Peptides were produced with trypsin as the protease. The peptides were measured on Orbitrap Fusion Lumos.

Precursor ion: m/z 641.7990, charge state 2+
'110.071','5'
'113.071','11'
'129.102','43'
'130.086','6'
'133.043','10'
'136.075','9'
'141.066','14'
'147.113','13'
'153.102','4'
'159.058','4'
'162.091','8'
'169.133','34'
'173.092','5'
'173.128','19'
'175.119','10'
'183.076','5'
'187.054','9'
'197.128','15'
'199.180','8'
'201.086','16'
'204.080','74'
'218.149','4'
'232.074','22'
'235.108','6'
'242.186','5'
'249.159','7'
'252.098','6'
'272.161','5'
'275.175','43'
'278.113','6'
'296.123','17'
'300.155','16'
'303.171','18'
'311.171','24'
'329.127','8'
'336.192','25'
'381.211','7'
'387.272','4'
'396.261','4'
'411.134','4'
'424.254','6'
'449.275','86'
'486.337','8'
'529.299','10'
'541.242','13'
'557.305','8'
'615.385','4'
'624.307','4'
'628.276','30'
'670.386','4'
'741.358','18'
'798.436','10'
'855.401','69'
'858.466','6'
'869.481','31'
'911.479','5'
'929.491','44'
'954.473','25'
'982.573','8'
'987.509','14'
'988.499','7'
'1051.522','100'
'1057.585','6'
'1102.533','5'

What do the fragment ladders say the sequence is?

Neutral precursor mass: 1281.583 Da, from m/z 641.7990 at charge 2+.

y ions read from the C-terminal end; the starting point is water plus a proton (19.018):
y1 147.113: +128.095 = K
y2 218.149: +71.036 = A
y3 381.211: +163.062 = Y
y4 541.242: +160.031 = C(+57.02)
y5 628.276: +87.034 = S
y6 741.358: +113.082 = L/I
y7 855.401: +114.043 = N
y8 954.473: +99.072 = V
y9 1051.522: +97.049 = P
Step from the last y ion to MH+: 231.07 = a gap, perhaps A + C(+57.02)

b fragments, read from the N-terminus, starting with one proton (1.007):
b2 232.074: +231.067 = a gap, perhaps A + C(+57.02)
b3 329.127: +97.053 = P

Partial sequence: [gap 231.067]PVNLSC[Carbamidomethyl]YAK. I and L are not distinguished.

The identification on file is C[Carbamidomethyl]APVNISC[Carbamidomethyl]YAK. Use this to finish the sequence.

231.067 = C[Carbamidomethyl]A (calculated 231.068)
Its calculated mass is 1281.585 Da, and the precursor gives 1281.583.

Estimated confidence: confident, 99%
Fragment ions:
1051.522  y9
204.080  a2
855.401  y7
129.102  y1-H2O
628.276  y5
954.473  y8
311.171  internal-PVN
232.074  b2
741.358  y6
541.242  y4
147.113  y1
133.043  a1
136.075  immonium Y
329.127  b3
381.211  y3
130.086  y1-NH3
424.254  internal-PVNI
411.134  internal-SC[Carbamidomethyl]Y
218.149  y2